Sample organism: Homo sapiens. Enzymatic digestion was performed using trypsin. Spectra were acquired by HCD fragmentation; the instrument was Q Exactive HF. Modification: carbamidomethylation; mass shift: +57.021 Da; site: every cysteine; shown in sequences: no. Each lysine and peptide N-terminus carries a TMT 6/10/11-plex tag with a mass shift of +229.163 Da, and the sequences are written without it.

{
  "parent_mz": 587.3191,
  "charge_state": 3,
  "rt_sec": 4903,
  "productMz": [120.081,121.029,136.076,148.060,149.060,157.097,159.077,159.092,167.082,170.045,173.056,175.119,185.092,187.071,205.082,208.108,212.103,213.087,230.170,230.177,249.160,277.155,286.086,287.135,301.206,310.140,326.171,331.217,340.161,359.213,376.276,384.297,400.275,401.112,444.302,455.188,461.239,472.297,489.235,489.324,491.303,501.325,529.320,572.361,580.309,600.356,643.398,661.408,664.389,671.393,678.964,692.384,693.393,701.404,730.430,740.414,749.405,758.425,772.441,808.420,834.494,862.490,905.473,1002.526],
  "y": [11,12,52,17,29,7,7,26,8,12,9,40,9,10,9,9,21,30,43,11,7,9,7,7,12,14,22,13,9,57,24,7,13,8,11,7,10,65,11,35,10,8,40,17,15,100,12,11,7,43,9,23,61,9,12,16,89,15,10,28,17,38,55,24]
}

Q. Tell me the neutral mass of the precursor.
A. Take the m/z, subtract 1.00728, multiply what remains by 3, and you get 1758.935 Da.

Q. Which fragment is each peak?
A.
mz,ion
136.076,imm Y
157.097,int. SP-CO
159.077,int. AS
167.082,int. SP-H2O
175.119,y1
185.092,int. SP
213.087,int. PD
230.170,tag ion
249.160,int. LY-CO
277.155,int. LY
287.135,y2-NH3
310.140,int. PPD
326.171,int. PDL
331.217,a1
359.213,b1
444.302,a2
472.297,b2
489.235,int. PDLY
572.361,a3
580.309,y4
600.356,b3
643.398,a4
671.393,b4
693.393,y5
730.430,a5
740.414,b5-H2O
758.425,b5
808.420,y6
905.473,y7
1002.526,y8

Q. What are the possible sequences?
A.
#1 ELQASPPDLYIER (99%)

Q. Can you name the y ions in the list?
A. y1, y4, y5, y6, y7 and y8.

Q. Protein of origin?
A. CDK2-associated and cullin domain-containing protein 1 (CACUL1, Q86Y37), residues 197 to 209.

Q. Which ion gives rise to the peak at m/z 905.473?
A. You are looking at y7 at m/z 905.473, which corresponds to the last 7 residues (PDLYIER), charge 1+.

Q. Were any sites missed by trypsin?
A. No.